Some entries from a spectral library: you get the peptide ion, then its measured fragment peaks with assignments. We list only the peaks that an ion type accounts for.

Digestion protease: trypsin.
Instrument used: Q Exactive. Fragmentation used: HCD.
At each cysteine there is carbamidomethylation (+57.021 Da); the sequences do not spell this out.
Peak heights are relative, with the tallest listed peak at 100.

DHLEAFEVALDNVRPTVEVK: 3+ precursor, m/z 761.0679
m=110.071;h=13 "imm. H"
m=120.081;h=13 "imm. F"
m=129.102;h=21 "y1-H2O"
m=130.086;h=17 "y1-NH3"
m=147.113;h=27 "y1"
m=173.092;h=3 "int EA-CO"
m=191.118;h=3 "int AF-CO"
m=201.087;h=6 "int EA"
m=201.123;h=4 "int TV"
m=215.138;h=2 "int LE-CO"
m=219.113;h=5 "int AF"
m=225.098;h=13 "a2"
m=228.171;h=4 "y2-H2O"
m=229.117;h=4 "int EV"
m=235.082;h=10 "b2-H2O"
m=243.133;h=5 "int LE"
m=246.181;h=23 "y2"
m=249.123;h=2 "int FE-CO"
m=251.150;h=4 "int HL"
m=253.093;h=100 "b2"
m=277.117;h=8 "int FE"
m=300.154;h=2 "int EVA"
m=314.171;h=5 "int LEA"
m=348.160;h=11 "b6-H2O++"
m=357.211;h=4 "y3-H2O"
m=366.176;h=32 "b3"
m=375.222;h=2 "y3"
m=447.223;h=3 "int AFEV"
m=467.222;h=3 "a4"
m=477.201;h=7 "int EAFE"
m=495.220;h=15 "b4"
m=521.306;h=2 "y9++"
m=566.257;h=11 "b5"
m=635.358;h=2 "y11++"
m=672.396;h=5 "y6"
m=713.318;h=6 "b6"
m=720.414;h=4 "y13++"
m=755.391;h=3 "precursor-NH3+++"
m=784.932;h=4 "y14++"
m=828.489;h=5 "y7"
m=842.367;h=9 "b7"
m=858.469;h=7 "y15++"
m=893.991;h=5 "y16++"
m=941.435;h=5 "b8"
m=958.517;h=8 "y17++"
m=1012.474;h=4 "b9"
m=1015.051;h=6 "y18++"
m=1041.604;h=5 "y9"
m=1156.634;h=10 "y10"
m=1269.715;h=9 "y11"
m=1340.752;h=12 "y12"
m=1439.823;h=6 "y13"
Est. probability: 99%

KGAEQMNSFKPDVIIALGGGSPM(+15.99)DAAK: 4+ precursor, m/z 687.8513
m=120.081;h=57 "b3-H2O++"
m=129.102;h=22 "y1-H2O"
m=147.113;h=19 "y1"
m=201.123;h=11 "y2-NH3"
m=202.082;h=11 "int GGS"
m=228.134;h=100 "int LGG"
m=242.149;h=17 "int ALG"
m=259.103;h=19 "int GGGS"
m=312.155;h=35 "int PDV"
m=324.654;h=14 "y6++"
m=386.205;h=14 "b4"
m=388.163;h=17 "y8-NH3++"
m=425.241;h=26 "int PDVI"
m=584.304;h=24 "y6-CH4SO"
m=645.308;h=11 "b6"
m=648.300;h=41 "y6"
m=667.309;h=19 "b12++"
m=671.334;h=11 "y7-CH4SO"
m=716.845;h=50 "b13++"
m=764.873;h=15 "b14-NH3++"
m=773.392;h=81 "b14++"
m=785.374;h=18 "y9-CH4SO"
m=792.351;h=22 "y8"
m=829.923;h=23 "b15++"
m=842.397;h=45 "y10-CH4SO"
m=846.372;h=12 "b8"
m=849.374;h=29 "y9"
m=865.433;h=16 "b16++"
m=906.396;h=65 "y10"
m=993.444;h=31 "b9"
m=1121.533;h=21 "b10"
Est. probability: 99%

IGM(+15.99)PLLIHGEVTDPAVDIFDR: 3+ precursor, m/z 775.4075
m=110.072;h=11 "imm. H"
m=169.097;h=16 "int PA"
m=171.112;h=24 "b2"
m=175.119;h=30 "y1"
m=183.149;h=13 "int PL-CO"
m=205.062;h=9 "int GM(+15.99)"
m=211.143;h=22 "int PL"
m=318.147;h=18 "b3"
m=324.227;h=31 "int PLL"
m=466.744;h=27 "y8++"
m=550.294;h=24 "y4"
m=665.321;h=31 "y5"
m=764.388;h=21 "y6"
m=785.880;h=21 "y14++"
m=835.421;h=15 "y7"
m=932.481;h=100 "y8"
m=1004.020;h=27 "y18++"
m=1148.554;h=20 "y10"
m=1433.681;h=22 "y13"
Est. probability: 99%